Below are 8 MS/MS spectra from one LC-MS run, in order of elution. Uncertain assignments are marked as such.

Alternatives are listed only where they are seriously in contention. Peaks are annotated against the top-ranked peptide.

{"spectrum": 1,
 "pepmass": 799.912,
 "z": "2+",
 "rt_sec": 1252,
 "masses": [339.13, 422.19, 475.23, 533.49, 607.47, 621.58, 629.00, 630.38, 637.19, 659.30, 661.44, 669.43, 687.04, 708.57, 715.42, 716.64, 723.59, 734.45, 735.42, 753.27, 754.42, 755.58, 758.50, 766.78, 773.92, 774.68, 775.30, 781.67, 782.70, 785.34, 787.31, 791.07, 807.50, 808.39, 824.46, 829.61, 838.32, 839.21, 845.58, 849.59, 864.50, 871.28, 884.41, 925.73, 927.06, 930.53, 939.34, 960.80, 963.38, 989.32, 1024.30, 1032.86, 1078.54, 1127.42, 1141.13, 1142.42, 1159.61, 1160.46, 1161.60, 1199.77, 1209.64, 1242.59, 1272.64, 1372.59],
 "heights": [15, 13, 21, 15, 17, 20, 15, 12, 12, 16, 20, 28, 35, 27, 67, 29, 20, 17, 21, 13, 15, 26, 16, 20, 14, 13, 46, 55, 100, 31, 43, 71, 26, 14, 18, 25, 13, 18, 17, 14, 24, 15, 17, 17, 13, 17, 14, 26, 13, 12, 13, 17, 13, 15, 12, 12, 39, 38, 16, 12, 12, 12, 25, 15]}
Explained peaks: 669.43 b6, 715.42 y6, 791.07 p-H2O^2, 829.61 y7, 884.41 b8, 930.53 y8, 1078.54 b10-H2O, 1159.61 y10, 1209.64 b11, 1272.64 y11
Shortlist:
  QVVIDNTNPDIQSR (prob. 0.99)
Matched intensity: 22%

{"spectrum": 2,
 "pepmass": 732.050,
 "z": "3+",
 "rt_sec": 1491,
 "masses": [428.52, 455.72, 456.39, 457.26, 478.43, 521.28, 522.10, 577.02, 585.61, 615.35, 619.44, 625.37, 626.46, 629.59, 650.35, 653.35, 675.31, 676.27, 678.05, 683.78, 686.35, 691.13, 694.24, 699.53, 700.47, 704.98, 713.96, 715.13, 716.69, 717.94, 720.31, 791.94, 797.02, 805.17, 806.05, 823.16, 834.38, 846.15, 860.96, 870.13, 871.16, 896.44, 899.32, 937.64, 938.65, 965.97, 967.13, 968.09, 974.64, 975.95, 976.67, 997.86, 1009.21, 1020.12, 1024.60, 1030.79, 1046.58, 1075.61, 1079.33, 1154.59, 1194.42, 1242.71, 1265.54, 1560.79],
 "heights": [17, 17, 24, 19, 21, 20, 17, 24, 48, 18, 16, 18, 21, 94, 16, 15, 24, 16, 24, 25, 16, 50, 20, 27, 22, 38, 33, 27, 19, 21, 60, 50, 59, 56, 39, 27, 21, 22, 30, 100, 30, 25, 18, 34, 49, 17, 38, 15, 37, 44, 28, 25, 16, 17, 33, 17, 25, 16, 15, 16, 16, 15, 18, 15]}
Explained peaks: 428.52 b4, 456.39 y4, 521.28 b11^2, 585.61 y5, 629.59 b13^2, 678.05 b14^2, 834.38 y17^2, 870.13 b18^2, 937.64 y9, 967.13 b20-H2O^2, 975.95 b20^2, 1024.60 y10
Shortlist:
  GRTLVTPASASESPAALEPDPK (prob. 0.90)
Matched intensity: 28%

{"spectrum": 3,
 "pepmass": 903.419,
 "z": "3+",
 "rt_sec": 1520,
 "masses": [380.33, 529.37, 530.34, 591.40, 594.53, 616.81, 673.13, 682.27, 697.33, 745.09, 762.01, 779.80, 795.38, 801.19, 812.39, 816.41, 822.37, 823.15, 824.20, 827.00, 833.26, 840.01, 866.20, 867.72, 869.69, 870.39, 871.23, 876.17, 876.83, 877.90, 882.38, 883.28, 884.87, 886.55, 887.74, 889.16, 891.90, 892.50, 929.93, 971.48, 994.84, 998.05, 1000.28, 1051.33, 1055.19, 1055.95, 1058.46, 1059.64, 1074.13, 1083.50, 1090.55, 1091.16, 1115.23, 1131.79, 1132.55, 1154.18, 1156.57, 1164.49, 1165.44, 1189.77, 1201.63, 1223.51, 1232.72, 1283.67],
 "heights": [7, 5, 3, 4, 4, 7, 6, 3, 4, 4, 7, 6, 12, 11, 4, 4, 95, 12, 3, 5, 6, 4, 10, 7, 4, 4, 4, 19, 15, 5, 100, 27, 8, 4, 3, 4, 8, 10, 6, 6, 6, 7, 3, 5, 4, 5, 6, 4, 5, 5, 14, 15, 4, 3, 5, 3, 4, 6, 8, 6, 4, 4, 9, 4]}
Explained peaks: 697.33 b6-H2O, 816.41 b7, 822.37 y21^3, 866.20 y22^3, 1055.19 y18^2, 1058.46 b9, 1059.64 b9 iso1, 1090.55 b19^2 or y19^2, 1232.72 y10 or y21^2
Shortlist:
  LMHM[Oxidation]ADTIEEGTMPKEM[Oxidation]SDIIQR (prob. 0.50)
  LM[Oxidation]HMADTIEEGTMPKEM[Oxidation]SDIIQR (prob. 0.35)
The site of the modification is ambiguous.

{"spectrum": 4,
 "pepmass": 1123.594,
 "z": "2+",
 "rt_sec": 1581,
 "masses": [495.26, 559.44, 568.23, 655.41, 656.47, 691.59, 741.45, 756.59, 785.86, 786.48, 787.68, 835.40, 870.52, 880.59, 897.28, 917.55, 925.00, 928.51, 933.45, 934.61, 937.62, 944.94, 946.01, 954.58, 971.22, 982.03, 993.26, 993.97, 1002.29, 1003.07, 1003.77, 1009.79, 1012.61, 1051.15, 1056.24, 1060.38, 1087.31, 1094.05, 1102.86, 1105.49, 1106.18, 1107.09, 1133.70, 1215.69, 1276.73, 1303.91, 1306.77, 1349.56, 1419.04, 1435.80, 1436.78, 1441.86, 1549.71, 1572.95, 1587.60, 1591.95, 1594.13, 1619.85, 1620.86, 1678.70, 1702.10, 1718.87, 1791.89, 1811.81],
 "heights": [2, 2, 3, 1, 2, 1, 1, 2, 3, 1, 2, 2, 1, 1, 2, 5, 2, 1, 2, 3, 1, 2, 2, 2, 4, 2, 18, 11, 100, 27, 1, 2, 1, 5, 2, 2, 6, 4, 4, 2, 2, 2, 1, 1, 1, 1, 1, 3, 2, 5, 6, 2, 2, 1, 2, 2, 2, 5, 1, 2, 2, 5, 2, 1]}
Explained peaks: 568.23 b5, 785.86 b14^2, 954.58 b9-NH3, 971.22 b9, 993.97 b18-NH3^2, 1002.29 b18^2, 1591.95 y14, 1678.70 y15
Shortlist:
  HFVALSTNTDKVKEFGIDPK (prob. 0.99)
Matched intensity: 43%

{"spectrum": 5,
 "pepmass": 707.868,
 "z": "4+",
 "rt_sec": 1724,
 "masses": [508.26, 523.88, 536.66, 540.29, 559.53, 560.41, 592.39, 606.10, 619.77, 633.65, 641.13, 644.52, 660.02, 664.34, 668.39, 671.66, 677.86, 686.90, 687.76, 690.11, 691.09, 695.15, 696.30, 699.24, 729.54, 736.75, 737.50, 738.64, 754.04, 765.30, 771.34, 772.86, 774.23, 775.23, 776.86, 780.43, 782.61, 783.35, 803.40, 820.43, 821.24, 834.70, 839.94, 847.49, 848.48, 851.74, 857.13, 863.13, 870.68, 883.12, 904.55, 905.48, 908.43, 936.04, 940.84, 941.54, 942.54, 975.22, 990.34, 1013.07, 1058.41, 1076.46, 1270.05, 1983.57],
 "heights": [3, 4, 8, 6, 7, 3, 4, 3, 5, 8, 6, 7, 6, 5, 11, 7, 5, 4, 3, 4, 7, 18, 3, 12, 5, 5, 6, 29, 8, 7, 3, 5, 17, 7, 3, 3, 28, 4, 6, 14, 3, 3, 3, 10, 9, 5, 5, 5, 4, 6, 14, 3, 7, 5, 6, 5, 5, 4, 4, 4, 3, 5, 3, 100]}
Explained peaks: 536.66 y10^2, 644.52 y12^2, 668.39 b12-H2O^2, 695.15 y13^2, 738.64 y14^2, 774.23 y15^2, 782.61 y22^3, 803.40 b7-H2O, 820.43 y23^3, 847.49 y16^2, 883.12 y17^2
Shortlist:
  ELQIHSLKDAFASTSEGPEKTPVSTR (prob. 0.99)
Matched intensity: 30%

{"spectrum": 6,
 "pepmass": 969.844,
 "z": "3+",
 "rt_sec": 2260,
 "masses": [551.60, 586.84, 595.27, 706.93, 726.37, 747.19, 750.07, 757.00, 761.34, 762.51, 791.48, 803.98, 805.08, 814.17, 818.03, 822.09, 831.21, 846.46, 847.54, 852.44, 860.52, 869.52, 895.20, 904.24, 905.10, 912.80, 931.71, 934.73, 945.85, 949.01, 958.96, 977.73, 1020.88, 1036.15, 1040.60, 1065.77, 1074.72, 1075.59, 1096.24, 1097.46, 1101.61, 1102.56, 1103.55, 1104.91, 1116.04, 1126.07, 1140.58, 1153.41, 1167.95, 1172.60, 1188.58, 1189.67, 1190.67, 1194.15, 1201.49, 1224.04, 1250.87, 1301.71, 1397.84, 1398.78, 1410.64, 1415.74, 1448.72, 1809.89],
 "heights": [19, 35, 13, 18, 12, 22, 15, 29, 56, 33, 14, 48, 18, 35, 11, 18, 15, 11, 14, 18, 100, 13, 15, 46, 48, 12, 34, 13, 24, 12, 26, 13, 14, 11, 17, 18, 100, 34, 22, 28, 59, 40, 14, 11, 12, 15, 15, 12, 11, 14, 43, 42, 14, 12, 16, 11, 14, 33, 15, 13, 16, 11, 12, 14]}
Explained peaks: 551.60 y10^2, 761.34 y7, 762.51 y7 iso1, 803.98 b15^2, 852.44 b8-H2O, 860.52 b16^2, 895.20 b17-H2O^2, 904.24 b17^2, 912.80 y17^2 or y25^3, 931.71 y26^3, 1101.61 y10, 1102.56 y10 iso1, 1188.58 y11, 1301.71 y12
Shortlist:
  DGMQKRPGTLSPQPLLSPQDPAALSFR (prob. 0.90)
Matched intensity: 36%

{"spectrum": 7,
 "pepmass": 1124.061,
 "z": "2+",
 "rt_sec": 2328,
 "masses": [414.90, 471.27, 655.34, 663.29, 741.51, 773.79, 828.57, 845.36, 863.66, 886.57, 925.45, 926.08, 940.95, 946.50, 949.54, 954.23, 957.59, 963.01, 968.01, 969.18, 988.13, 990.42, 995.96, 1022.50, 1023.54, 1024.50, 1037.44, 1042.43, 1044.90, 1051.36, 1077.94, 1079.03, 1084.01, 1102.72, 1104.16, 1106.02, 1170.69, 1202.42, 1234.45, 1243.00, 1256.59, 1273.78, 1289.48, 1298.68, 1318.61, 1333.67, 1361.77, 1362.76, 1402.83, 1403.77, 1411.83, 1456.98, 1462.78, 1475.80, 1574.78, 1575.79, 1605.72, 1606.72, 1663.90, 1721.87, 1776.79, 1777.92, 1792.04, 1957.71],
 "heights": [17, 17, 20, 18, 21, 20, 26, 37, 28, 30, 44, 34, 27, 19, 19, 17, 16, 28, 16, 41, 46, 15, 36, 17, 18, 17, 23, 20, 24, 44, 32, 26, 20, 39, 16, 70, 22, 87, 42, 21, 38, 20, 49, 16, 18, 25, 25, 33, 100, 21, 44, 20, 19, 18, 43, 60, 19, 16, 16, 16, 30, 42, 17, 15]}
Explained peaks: 471.27 y4, 655.34 b5-H2O, 845.36 b7, 886.57 y8, 925.45 y18^2, 957.59 y9, 969.18 y19^2, 1202.42 y12, 1289.48 y13, 1333.67 a13, 1361.77 b13, 1402.83 y14, 1403.77 y14 iso1, 1574.78 y16, 1605.72 b15, 1606.72 b15 iso1, 1721.87 y17, 1776.79 b17
Shortlist:
  YFSKFGDLSSASAIMGNPQVK (prob. 0.99)
Matched intensity: 34%

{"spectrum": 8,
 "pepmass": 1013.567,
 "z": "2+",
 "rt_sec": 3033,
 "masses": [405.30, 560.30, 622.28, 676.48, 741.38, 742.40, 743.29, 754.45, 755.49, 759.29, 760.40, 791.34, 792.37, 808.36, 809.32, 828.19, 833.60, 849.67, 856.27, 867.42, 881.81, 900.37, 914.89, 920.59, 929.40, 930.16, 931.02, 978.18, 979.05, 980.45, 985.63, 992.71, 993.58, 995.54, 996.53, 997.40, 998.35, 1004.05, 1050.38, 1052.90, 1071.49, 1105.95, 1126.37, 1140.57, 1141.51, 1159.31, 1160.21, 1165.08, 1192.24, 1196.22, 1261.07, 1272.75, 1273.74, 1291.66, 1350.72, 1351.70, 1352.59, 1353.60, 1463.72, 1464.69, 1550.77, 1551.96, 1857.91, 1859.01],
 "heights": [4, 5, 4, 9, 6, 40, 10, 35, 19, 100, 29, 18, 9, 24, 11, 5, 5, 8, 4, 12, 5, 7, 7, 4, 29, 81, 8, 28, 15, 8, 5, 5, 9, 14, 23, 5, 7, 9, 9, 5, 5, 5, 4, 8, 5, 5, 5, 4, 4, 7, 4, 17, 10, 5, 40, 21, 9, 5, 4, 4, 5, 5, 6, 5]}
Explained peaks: 560.30 y6, 676.48 b7, 754.45 y8, 867.42 y9, 920.59 y18-H2O^2, 929.40 y18^2, 978.18 y19^2, 980.45 y10, 1140.57 y11, 1272.75 b12, 1273.74 b12 iso1, 1350.72 y13, 1463.72 y14, 1464.69 y14 iso1, 1550.77 y15, 1551.96 y15 iso1, 1857.91 y18, 1859.01 y18 iso1
Shortlist:
  APPPLSLPLC[Carbamidomethyl]ILPPGSGSPR (prob. 0.99)
Matched intensity: 28%

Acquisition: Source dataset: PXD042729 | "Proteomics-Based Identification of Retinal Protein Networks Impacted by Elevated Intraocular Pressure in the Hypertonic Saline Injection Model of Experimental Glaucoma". This one is from Rattus norvegicus. Experimental condition: strain: Brown Norway; material: retina; health: ocular hypertension; treatment: hypertonic saline episcleral vein injection; time: 3 weeks after ocular hypertension. Peptides were generated by digestion with trypsin. The instrument in this experiment was LTQ Orbitrap Velos. Fragment tolerance: 0.5 m/z.